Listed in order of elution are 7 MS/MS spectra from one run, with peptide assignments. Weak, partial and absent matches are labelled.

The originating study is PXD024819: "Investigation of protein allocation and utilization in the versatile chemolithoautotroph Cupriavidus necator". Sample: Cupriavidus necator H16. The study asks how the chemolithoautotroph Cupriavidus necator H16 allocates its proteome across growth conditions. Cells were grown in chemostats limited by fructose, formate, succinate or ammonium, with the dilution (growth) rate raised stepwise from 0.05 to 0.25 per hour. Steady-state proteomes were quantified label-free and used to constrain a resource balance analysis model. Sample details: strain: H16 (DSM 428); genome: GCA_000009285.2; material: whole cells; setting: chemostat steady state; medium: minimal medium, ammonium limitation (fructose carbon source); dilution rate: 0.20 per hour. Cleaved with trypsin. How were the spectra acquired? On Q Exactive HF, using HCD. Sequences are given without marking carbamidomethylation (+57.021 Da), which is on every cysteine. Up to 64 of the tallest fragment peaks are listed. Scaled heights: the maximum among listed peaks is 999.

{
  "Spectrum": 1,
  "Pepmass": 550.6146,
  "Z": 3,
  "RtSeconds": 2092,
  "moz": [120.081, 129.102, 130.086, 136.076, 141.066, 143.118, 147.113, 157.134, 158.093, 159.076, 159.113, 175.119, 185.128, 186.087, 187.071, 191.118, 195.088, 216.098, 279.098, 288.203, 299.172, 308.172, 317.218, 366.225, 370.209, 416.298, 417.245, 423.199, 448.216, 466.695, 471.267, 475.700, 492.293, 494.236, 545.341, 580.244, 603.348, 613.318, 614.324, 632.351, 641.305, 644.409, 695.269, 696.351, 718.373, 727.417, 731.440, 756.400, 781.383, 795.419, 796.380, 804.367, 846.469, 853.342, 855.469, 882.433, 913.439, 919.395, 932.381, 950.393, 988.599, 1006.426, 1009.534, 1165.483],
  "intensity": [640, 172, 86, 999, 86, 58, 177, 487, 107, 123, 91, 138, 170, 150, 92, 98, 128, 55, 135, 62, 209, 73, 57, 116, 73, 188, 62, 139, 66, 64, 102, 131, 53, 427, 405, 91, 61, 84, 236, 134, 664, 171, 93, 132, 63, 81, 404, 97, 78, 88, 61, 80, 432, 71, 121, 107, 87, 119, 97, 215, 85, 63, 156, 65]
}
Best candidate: HGLN[Deamidated]AFYDSVELRK 99%
Explained intensity: 60%
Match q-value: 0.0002
Organism: Cupriavidus necator
Order not shown by the fragments: H1-G2, L12-R13
Explained peaks: 136.08 -> Imm-Y | 641.31 -> b6 | 120.08 -> Imm-F | 846.47 -> y7 | 494.24 -> b5 | 545.34 -> y4 | 731.44 -> y6 | 614.32 -> y10++ | 416.30 -> y3 | 147.11 -> y1 | 129.10 -> y1-H2O | 644.41 -> y5 | 1009.53 -> y8 | 423.20 -> b4 | 279.10 -> internal YD | 195.09 -> b2 | 159.08 -> internal N[Deamidated]A-CO | 919.40 -> b8 | 366.23 -> y6++ | 187.07 -> internal N[Deamidated]A | 130.09 -> y1-NH3 | 804.37 -> b7 | 308.17 -> b3 | 1006.43 -> b9

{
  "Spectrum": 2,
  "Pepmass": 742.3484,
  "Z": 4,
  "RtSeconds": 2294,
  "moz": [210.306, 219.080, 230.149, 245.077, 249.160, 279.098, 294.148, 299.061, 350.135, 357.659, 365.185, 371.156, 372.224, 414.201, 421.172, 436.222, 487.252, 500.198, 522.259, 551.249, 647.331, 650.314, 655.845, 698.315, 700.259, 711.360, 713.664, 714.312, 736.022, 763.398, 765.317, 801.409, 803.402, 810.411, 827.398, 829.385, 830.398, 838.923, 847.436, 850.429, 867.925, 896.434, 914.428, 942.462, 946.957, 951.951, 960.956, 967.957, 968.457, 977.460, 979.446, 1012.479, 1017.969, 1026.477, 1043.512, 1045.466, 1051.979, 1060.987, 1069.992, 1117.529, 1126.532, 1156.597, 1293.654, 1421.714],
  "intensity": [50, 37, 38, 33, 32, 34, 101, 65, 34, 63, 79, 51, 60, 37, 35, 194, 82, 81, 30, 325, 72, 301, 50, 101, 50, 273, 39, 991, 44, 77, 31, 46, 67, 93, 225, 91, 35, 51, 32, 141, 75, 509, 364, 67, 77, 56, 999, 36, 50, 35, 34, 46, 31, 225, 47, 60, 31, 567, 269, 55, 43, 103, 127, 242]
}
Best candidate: ADGSRVEGGITLHQPTGDEMSIYDAAM[Oxidation]K via the M+1 peak 99%
Explained intensity: 90%
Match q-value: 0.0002
Organism: Cupriavidus necator
Order not shown by the fragments: A1-G9, P15-T16, M27-K28
Explained peaks: 960.96 -> b19++ | 714.31 -> y6 | 1060.99 -> b21-H2O++ | 896.43 -> b18++ | 914.43 -> y8 | 551.25 -> y5 | 650.31 -> y6-CH4SO | 711.36 -> b14++ | 1069.99 -> b21++ | 1421.71 -> b14 | 1026.48 -> b20++ | 827.40 -> y7 | 436.22 -> y4 | 850.43 -> y8-CH4SO | 1293.65 -> b13 | 1156.60 -> b12 | 294.15 -> y2 | 698.32 -> b7-NH3 | 810.41 -> b16++ | 829.39 -> b9 | 487.25 -> y5-CH4SO | 500.20 -> internal PTGDE | 365.19 -> y3 | 763.40 -> y7-CH4SO | 647.33 -> b13++ | 942.46 -> b10 | 357.66 -> y6++ | 372.22 -> y4-CH4SO | 1045.47 -> y9 | 951.95 -> b19-H2O++ | 1117.53 -> b22-H2O++ | 371.16 -> internal PTGD | 838.92 -> b17++ | 1043.51 -> b11 | 801.41 -> b16-H2O++ | 1126.53 -> b22++ | 713.66 -> b21+++ | 230.15 -> y2-CH4SO | 219.08 -> internal MS | 414.20 -> y7++ | 421.17 -> internal YDAA | 279.10 -> internal YD | 350.14 -> internal YDA | 245.08 -> internal DE | 1017.97 -> b20-NH3++ | 522.26 -> b11++

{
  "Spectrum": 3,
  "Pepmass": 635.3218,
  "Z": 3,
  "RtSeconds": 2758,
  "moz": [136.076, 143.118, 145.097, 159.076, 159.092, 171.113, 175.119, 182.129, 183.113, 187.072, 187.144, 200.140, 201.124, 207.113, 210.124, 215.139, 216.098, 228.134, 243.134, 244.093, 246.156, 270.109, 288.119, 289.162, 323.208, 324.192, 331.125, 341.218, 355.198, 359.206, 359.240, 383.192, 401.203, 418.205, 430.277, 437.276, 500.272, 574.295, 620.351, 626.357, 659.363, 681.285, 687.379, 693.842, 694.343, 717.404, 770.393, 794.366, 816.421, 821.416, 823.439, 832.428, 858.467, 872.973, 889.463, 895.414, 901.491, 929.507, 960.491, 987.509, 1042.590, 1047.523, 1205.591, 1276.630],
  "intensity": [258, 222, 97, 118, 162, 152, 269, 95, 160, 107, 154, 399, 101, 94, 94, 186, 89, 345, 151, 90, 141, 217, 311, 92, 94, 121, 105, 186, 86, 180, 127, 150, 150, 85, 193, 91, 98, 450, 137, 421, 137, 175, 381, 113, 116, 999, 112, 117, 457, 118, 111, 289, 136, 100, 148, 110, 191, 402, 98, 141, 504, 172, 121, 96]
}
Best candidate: ADTLVQASASQDPW[Trp->Kynurenin]AIAR 90%
Explained intensity: 38%
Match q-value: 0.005
Organism: Cupriavidus necator
Order not shown by the fragments: A1-D2, S8-A9
Explained peaks: 717.40 -> y6 | 288.12 -> b3 | 832.43 -> y7 | 175.12 -> y1 | 270.11 -> b3-H2O | 430.28 -> y4 | 341.22 -> internal LVQ | 359.21 -> y6++ | 1047.52 -> y9 | 159.09 -> Imm-W | 383.19 -> b4-H2O | 401.20 -> b4 | 246.16 -> y2 | 620.35 -> y5 | 359.24 -> y3 | 1205.59 -> y11 | 159.08 -> a2 | 694.34 -> y13-H2O++ isotope | 693.84 -> y13-H2O++ | 187.07 -> b2 | 331.13 -> internal SQD | 960.49 -> y8 | 500.27 -> b5 | 1276.63 -> y12

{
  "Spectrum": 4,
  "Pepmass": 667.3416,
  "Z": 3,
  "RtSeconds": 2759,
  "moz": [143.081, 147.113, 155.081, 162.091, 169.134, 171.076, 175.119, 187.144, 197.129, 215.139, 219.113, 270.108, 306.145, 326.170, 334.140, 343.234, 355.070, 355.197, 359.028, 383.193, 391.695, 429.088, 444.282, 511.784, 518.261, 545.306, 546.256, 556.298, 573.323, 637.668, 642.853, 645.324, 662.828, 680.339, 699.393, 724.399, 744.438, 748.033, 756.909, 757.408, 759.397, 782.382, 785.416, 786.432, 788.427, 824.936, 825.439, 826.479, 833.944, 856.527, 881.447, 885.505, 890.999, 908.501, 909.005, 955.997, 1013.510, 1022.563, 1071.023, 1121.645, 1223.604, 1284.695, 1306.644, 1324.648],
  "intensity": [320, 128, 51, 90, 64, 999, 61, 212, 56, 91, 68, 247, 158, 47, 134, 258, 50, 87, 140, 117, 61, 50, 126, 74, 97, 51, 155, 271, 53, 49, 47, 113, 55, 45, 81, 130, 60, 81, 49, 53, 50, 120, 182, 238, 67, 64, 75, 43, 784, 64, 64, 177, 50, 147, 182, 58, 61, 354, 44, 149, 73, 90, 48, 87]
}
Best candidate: [Delta:H(2)C(2)]-SGYPGDLYVHVNVETPVK 85%; or other 15%
Explained intensity: 66%
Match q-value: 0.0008
Organism: Cupriavidus necator
Order not shown by the fragments: S1-G2, Y8-V9, N12-V13, P16-V17
Explained peaks: 171.08 -> b2 | 833.94 -> y15++ | 1022.56 -> y9 | 143.08 -> a2 | 556.30 -> y5-NH3 | 343.23 -> y3 | 270.11 -> internal PGD | 786.43 -> y7 | 785.42 -> y14++ | 885.51 -> y8 | 306.15 -> a3 | 546.26 -> internal PGDLY | 334.14 -> b3 | 147.11 -> y1 | 444.28 -> y4 | 383.19 -> internal PGDL | 645.32 -> internal PGDLYV | 1284.70 -> y11 | 699.39 -> y12++ | 825.44 -> y15-H2O++ isotope | 511.78 -> y9++ | 169.13 -> internal PV-CO | 824.94 -> y15-H2O++ | 197.13 -> internal PV | 573.32 -> y5 | 757.41 -> y13++ isotope | 155.08 -> internal PG | 756.91 -> y13++ | 642.85 -> y11++

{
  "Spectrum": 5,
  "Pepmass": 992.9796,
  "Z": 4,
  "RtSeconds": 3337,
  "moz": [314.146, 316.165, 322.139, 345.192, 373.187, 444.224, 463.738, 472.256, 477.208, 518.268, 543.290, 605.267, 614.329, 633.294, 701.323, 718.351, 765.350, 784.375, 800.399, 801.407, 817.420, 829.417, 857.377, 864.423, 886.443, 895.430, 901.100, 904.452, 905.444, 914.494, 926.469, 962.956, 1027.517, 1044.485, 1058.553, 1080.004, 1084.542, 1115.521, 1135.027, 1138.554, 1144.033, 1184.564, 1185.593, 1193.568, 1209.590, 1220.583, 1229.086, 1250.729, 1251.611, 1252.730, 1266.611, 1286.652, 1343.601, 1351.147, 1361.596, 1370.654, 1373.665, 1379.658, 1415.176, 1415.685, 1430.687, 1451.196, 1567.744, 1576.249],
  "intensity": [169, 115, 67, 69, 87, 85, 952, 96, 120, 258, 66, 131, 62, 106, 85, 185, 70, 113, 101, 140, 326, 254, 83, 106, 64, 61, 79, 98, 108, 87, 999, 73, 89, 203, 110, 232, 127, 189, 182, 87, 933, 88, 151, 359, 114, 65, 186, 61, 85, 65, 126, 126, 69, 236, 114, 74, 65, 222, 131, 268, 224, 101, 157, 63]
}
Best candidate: GQQYGALVSYAAGPFAVGAAYDEIHGSTTGTPPVDASGQR via the M+2 peak 99%
Explained intensity: 87%
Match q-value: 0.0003
Organism: Cupriavidus necator
Order not shown by the fragments: G1-Q3, G5-A6, Y10-A11, P14-F15, E23-I24, S27-T28, P33-V34, A36-R40
Explained peaks: 926.47 -> y9 | 463.74 -> y9++ | 1144.03 -> y23++ | 1193.57 -> y24++ | 817.42 -> b8 | 1415.69 -> y29++ isotope | 518.27 -> y5 | 829.42 -> y8 | 1351.15 -> y27++ | 1080.00 -> y21++ | 1430.69 -> y15 | 1379.66 -> y28++ | 1044.49 -> y20++ | 1115.52 -> y22++ | 1229.09 -> y25++ | 718.35 -> b7 | 1135.03 -> y23-H2O++ | 314.15 -> b3 | 1567.74 -> y16 | 1185.59 -> y12 | 801.41 -> b8-NH3 isotope | 605.27 -> b6 | 1415.18 -> y29++ | 1084.54 -> y11 | 1266.61 -> b13 | 477.21 -> b4 | 316.17 -> internal PFA | 1209.59 -> b12 | 784.38 -> y16++ | 905.44 -> y18++ | 633.29 -> y6 | 800.40 -> b8-NH3 | 904.45 -> b9 | 472.26 -> internal PFAVG | 1027.52 -> y10 | 1184.56 -> y24-H2O++ | 373.19 -> internal AGPF | 1138.55 -> b11 | 701.32 -> b7-NH3 | 901.10 -> y27+++ | 1370.65 -> y28-H2O++ | 962.96 -> y19++ | 322.14 -> internal SYA | 543.29 -> internal PFAVGA | 1373.67 -> y14 | 1220.58 -> y25-NH3++ | 886.44 -> b9-H2O

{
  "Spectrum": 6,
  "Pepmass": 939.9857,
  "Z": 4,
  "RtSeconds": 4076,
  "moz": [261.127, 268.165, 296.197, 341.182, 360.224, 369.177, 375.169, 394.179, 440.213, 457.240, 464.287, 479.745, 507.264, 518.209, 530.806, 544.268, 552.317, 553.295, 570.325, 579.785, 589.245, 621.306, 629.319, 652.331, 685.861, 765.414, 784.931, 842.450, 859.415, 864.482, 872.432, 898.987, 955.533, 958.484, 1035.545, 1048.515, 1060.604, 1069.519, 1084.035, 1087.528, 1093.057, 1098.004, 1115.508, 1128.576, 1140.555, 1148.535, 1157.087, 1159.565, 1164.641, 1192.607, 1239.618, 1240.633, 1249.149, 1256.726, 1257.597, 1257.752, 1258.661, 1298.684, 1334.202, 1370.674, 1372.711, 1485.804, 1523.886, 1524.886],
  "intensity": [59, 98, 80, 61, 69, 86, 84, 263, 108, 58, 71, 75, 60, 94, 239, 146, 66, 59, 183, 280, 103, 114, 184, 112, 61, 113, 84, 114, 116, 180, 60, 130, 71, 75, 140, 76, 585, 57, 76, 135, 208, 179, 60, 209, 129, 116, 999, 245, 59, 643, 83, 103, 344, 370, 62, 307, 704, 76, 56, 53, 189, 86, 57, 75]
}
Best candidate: QTGVAISSDVEAVLAGADCLIDFTRPEGTLAHVAAAK via the M+3 peak 99%
Explained intensity: 44%
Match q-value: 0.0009
Organism: Cupriavidus necator
Order not shown by the fragments: Q1-A5, S7-D9, F23-R25, P26-V33, A34-K37
Explained peaks: 1157.09 -> y22++ | 1192.61 -> y23++ | 1249.15 -> y24++ | 1128.58 -> y21++ | 1093.06 -> y20++ | 570.33 -> b6 | 1035.55 -> y19++ | 1087.53 -> b11 | 898.99 -> y17++ | 1140.56 -> b12-H2O | 859.42 -> b9 | 842.45 -> y16++ | 440.21 -> b5-NH3 | 1240.63 -> y24-NH3++ | 369.18 -> b4-NH3 | 784.93 -> y15++ | 1239.62 -> b13-H2O | 1298.68 -> y25++ | 958.48 -> b10 | 955.53 -> y18++ | 360.22 -> y4 | 552.32 -> b6-H2O | 1164.64 -> y12 | 553.30 -> b6-NH3 | 457.24 -> b5 | 1069.52 -> b11-H2O | 1334.20 -> y26++

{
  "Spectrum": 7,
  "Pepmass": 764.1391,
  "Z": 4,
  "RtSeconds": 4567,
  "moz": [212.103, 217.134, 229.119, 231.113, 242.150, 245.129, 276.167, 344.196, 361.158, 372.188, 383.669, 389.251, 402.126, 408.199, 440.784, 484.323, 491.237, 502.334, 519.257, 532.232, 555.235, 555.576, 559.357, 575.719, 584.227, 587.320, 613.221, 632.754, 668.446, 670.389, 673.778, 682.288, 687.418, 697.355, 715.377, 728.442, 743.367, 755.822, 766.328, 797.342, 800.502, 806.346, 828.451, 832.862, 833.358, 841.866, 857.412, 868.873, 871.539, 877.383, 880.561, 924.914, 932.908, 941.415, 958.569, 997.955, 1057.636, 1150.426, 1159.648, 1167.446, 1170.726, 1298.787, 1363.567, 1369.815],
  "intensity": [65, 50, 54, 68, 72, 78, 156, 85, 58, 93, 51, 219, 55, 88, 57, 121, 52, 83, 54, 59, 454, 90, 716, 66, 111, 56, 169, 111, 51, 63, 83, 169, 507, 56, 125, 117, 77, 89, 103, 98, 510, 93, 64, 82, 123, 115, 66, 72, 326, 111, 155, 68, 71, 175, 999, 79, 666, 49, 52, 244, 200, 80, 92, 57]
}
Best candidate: GAHAAM[Oxidation]PNN[Deamidated]GNDPVFTAAQIVSALQGIITR via the M+2 peak 75%; or GAHAAM[Oxidation]PNNGN[Deamidated]DPVFTAAQIVSALQGIITR via the M+2 peak 15%
Organism: Cupriavidus necator
Explained peaks for the leading candidate: 958.57 -> y9 | 559.36 -> y5 | 1057.64 -> y10 | 800.50 -> y7 | 687.42 -> y6 | 555.24 -> b6 | 871.54 -> y8 | 1167.45 -> b12 | 389.25 -> y3 | 1170.73 -> y11 | 941.42 -> b19++ | 682.29 -> b14++ | 613.22 -> internal PNN[Deamidated]GND | 276.17 -> y2 | 833.36 -> b17-NH3++ | 484.32 -> y4-H2O | 841.87 -> b17++ | 632.75 -> b13++ | 877.38 -> b18++ | 584.23 -> b12++ | 766.33 -> b8 | 797.34 -> b16-H2O++ | 372.19 -> internal TAAQ | 806.35 -> b16++ | 1363.57 -> b14 | 755.82 -> b15++ | 408.20 -> b5 | 344.20 -> internal PVF | 502.33 -> y4 | 673.78 -> b14-NH3++ | 832.86 -> b17-H2O++ | 1298.79 -> y12 | 997.96 -> b20++ | 868.87 -> b18-NH3++ | 242.15 -> internal QI | 932.91 -> b19-NH3++ | 575.72 -> b12-NH3++ | 212.10 -> internal PN | 670.39 -> y6-NH3 | 1369.82 -> y13 | 587.32 -> internal PVFTAA | 697.36 -> y27++++ | 402.13 -> internal N[Deamidated]GND | 491.24 -> b6-CH4SO | 383.67 -> b8++ | 1150.43 -> b12-NH3